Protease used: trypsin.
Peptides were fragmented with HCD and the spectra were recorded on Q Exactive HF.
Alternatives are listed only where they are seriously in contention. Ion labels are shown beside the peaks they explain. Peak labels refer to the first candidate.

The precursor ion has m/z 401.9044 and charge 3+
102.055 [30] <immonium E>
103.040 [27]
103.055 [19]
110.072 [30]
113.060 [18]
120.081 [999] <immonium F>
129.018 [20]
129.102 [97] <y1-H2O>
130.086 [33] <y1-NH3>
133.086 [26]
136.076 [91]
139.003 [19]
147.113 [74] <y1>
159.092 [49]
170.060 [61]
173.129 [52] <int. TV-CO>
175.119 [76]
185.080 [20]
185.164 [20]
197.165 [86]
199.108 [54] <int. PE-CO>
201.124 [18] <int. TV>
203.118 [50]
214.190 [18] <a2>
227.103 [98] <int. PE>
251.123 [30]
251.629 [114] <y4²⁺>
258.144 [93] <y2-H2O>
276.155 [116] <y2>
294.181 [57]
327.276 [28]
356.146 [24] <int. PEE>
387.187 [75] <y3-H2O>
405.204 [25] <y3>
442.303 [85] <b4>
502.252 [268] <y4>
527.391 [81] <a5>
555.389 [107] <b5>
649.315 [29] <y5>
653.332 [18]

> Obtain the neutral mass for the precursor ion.
By the relation M = (m/z − 1.00728) × 3, M is 1202.691 Da.

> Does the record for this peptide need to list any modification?
None.

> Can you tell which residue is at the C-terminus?
That is lysine (K).

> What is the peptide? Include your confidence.
KITVLFPEEK
Chance of being right: 99%
Lower-ranked matches: none found

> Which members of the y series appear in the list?
y1, y2, y3, y4 and y5.

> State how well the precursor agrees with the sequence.
The error is +0.2 ppm relative to the theoretical m/z of 401.9043.

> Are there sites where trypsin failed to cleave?
n = 1; after K1.

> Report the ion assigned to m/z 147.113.
Peak at m/z 147.113, assigned y1: the last residue (K), charge 1+.